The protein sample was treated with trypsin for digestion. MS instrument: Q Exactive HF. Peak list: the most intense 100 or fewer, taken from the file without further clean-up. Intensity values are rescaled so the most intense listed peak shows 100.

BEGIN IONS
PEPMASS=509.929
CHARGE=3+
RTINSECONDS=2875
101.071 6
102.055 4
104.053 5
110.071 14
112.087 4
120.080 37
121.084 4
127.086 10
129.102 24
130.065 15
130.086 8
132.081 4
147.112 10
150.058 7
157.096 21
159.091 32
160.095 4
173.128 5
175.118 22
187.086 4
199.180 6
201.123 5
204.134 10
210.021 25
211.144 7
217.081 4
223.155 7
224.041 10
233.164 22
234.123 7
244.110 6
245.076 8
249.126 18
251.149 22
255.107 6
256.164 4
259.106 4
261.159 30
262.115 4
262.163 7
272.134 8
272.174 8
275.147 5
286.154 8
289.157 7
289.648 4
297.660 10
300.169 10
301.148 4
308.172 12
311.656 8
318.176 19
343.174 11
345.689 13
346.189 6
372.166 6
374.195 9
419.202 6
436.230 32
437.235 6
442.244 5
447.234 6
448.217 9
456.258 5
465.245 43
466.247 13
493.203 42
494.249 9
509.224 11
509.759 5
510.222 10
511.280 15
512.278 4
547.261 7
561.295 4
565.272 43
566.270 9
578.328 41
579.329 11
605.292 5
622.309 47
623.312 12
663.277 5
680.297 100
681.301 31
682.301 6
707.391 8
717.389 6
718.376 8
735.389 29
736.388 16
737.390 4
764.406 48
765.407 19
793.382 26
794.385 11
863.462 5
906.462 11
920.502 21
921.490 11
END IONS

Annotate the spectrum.
m/z 175.118: y1 +R
m/z 289.157: y2 +N
m/z 436.230: y3 +F
m/z 565.272: y4 +E
m/z 680.297: y5 +D
m/z 793.382: y6 +L
m/z 906.462: y7 +L
m/z 251.149: b2 +LH
m/z 308.172: b3 +G
m/z 494.249: b4 +W
m/z 622.309: b5 +Q
m/z 311.656: b5++
m/z 735.389: b6 +L
m/z 272.134: y2-NH3
m/z 419.202: y3-NH3
m/z 547.261: y4-H2O
m/z 663.277: y5-NH3
m/z 717.389: b6-H2O
m/z 718.376: b6-NH3
m/z 223.155: a2
m/z 707.391: a6
m/z 217.081: DE-CO internal
m/z 234.123: FN-CO internal
m/z 245.076: DE internal
m/z 262.115: FN internal
m/z 372.166: GWQ internal
m/z 509.224: HGWQ internal
m/z 101.071: Q immonium
m/z 102.055: E immonium
m/z 110.071: H immonium
m/z 112.087: R-NH3 immonium
m/z 120.080: F immonium
m/z 159.091: W immonium
m/z 121.084: F immonium M+1
m/z 160.095: W immonium M+1
m/z 437.235: y3 M+1
m/z 566.270: y4 M+1
m/z 623.312: b5 M+1
m/z 681.301: y5 M+1
m/z 682.301: y5 M+2
m/z 736.388: b6 M+1
m/z 737.390: b6 M+2
m/z 794.385: y6 M+1

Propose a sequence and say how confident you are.
LHGWQLLDEFNR (0.99)

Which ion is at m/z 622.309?
What appears at m/z 622.309 is b5, namely the first 5 residues (LHGWQ), charge 1+.

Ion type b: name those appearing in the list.
b2, b3, b4, b5 and b6.

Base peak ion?
Ion: y5. m/z: 680.297. Corresponds to the last 5 residues (DEFNR), charge 1+.

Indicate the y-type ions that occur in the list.
y1, y2, y3, y4, y5, y6 and y7.